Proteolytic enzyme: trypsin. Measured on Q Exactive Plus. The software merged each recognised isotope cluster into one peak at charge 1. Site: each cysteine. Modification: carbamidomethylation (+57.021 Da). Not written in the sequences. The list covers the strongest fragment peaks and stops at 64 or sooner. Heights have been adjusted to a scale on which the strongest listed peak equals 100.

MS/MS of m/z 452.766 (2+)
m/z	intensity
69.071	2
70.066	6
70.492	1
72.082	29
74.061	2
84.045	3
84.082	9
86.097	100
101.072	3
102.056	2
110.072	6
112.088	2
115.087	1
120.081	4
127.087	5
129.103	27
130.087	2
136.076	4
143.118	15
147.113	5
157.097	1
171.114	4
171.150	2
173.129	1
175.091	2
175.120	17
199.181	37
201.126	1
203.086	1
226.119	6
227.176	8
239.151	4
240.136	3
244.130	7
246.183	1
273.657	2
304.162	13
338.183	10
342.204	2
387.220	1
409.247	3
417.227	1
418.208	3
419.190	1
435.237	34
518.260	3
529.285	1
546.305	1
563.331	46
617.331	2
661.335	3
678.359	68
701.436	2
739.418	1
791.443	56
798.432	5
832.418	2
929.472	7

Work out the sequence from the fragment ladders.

The precursor's neutral mass is 903.517 Da, given m/z 452.766 and charge 2+.

We read the y series from the C-terminus, starting from water plus a proton (19.018):
y1 175.120: +156.102 = R
y2 338.183: +163.063 = Y
y3 435.237: +97.054 = P
y4 563.331: +128.094 = K
y5 678.359: +115.028 = D
y6 791.443: +113.084 = L/I
Whole peptide (MH+) minus the last y ion: 113.08 = L/I

For the b series, read from the N-terminus and start from a proton (1.007):
b2 227.176: +226.169 = perhaps L/I + L/I
b3 342.204: +115.028 = D

Match: ILDKPYR, calculated mass 903.518 Da. Note that the steps do not separate L from I.

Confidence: 99%
Peak assignments:
mz,ion
86.097,imm L/I
678.359,y(5)
791.443,y(6)
563.331,y(4)
199.181,a(2)
435.237,y(3)
175.120,y(1)
338.183,y(2)
84.082,imm K-NH3
227.176,b(2)
244.130,int. DK
70.066,imm P
136.076,imm Y
661.335,y(5)-NH3
418.208,y(3)-NH3
273.657,y(4)-NH3^2
342.204,b(3)
112.088,imm R-NH3
387.220,y(6)-H2O^2
546.305,y(4)-NH3
417.227,y(3)-H2O